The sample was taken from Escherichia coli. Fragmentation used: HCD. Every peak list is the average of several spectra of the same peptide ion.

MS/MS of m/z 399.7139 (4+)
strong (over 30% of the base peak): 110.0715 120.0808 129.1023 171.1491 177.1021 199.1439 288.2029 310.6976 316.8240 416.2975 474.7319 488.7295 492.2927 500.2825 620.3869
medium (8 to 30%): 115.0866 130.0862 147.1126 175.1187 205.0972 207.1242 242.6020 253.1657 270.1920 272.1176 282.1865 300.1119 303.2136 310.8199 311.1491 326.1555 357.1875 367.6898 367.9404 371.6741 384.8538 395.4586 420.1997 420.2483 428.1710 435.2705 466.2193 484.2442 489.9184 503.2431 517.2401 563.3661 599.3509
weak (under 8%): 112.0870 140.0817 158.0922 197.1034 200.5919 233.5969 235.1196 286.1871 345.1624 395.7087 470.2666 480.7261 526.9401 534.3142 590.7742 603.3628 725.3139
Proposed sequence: C(pyrocam)RQTGRPHGFLRK, 99%
Modifications: cyclised carbamidomethylation on C1
Theoretical neutral mass: 1594.8263 Da
Bonds covered: 10 of 12
Residues the ladder does not order: C1-R2, G5-R6
Interpreted peaks: imm. H 110.0715, imm. R-NH3 112.0870, imm. F 120.0808, y(1)-H2O 129.1023, y(1)-NH3 130.0862, y(1) 147.1126, int. GF-CO 177.1021, int. GF 205.0972, int. PH-CO 207.1242, int. PH 235.1196, int. LR 270.1920, a(2) 272.1176, y(4)^2 282.1865, y(2)-NH3 286.1871, b(2) 300.1119, y(2) 303.2136, y(5)^2 310.6976, b(8)^3 326.1555, b(9)^3 345.1624, b(6)^2 371.6741, precursor-NH3^4 395.4586, precursor-NH3^4 isotope 395.7087, y(3) 416.2975, b(7)^2 420.1997, b(3) 428.1710, b(8)^2 488.7295, b(9)^2 517.2401, y(9)^2 534.3142, y(4) 563.3661, b(10)^2 590.7742, y(5)-NH3 603.3628, y(5) 620.3869, b(6)-NH3 725.3139